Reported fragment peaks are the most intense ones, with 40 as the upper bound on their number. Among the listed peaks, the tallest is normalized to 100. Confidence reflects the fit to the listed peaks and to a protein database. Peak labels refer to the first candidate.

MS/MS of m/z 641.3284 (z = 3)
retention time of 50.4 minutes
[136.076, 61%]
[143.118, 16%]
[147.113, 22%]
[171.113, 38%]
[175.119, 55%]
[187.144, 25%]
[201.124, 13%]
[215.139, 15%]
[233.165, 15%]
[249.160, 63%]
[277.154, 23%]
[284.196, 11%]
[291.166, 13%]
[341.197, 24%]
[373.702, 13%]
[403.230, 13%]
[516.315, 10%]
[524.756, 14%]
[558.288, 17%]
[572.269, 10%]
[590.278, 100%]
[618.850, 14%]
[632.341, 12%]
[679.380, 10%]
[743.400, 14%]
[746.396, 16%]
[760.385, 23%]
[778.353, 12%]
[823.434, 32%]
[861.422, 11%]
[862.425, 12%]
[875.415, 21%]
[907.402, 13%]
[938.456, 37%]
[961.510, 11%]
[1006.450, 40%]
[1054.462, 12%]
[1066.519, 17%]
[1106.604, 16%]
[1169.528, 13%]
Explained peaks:
- 143.118: a2
- 147.113: y1
- 171.113: b2
- 284.196: b3
- 558.288: y5
- 743.400: y7
Shortlist: {"VALFSGTLQM(ox)DGKGPQEK": "90%"}
Mods: oxidation on M10; Formula: C83H136N22O28S; Intensity explained: 13%; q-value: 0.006; From protein: glycine--tRNA ligase (DPMN_058679, A0A9D4C2M6); Species: Dreissena polymorpha; Measured neutral mass: 1920.963 Da

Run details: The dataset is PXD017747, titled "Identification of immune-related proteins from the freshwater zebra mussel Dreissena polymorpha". Biological source: Dreissena polymorpha. Enzymatic digestion was performed using trypsin. The data come from Q Exactive HF.